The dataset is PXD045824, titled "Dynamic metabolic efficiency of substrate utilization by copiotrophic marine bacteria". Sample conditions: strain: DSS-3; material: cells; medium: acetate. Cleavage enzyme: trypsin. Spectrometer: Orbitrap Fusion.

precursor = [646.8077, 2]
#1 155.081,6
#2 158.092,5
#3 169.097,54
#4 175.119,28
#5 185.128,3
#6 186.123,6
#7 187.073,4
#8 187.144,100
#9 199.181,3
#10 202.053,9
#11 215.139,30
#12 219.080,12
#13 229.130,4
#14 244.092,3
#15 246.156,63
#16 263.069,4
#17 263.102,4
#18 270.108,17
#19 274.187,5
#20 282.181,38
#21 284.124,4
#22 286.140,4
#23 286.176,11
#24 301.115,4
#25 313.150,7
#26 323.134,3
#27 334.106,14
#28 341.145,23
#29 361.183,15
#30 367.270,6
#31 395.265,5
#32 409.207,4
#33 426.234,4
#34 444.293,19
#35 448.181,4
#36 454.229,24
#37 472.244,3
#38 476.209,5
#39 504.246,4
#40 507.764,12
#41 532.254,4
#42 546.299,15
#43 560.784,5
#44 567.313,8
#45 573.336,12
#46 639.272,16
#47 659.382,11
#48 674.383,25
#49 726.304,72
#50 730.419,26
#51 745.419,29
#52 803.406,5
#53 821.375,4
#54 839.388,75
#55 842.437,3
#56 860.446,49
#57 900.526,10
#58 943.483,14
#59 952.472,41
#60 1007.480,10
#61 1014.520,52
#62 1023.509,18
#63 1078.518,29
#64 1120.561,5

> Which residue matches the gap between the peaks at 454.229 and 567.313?
The spacing comes out at 113.084. That corresponds to leucine or isoleucine (L/I), residue mass 113.084.

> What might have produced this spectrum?
GDPALLSYDDAR [99%]

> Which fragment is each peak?
y1-NH3 158.09
y1 175.12
y2-NH3 229.13
y2 246.16
b3 270.11
int(PAL) 282.18
int(DPA) 284.12
a4 313.15
b4-H2O 323.13
b4 341.15
y3 361.18
int(PALL) 395.27
a5 426.23
b5 454.23
y4 476.21
y10²⁺ 560.78
b6 567.31
y5 639.27
y6 726.30
y7-H2O 821.38
y7 839.39
y8 952.47
y9 1023.51
y10 1120.56

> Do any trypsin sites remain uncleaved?
No missed sites.

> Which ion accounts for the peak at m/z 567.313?
The ion b6 accounts for m/z 567.313: the first 6 residues (GDPALL), charge 1+.

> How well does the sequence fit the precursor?
Calculated m/z: 646.8095; error: -2.8 ppm.

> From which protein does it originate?
Peptidyl-dipeptidase, putative (SPO0414, Q5LWC8, Ruegeria pomeroyi), residues 446 to 457.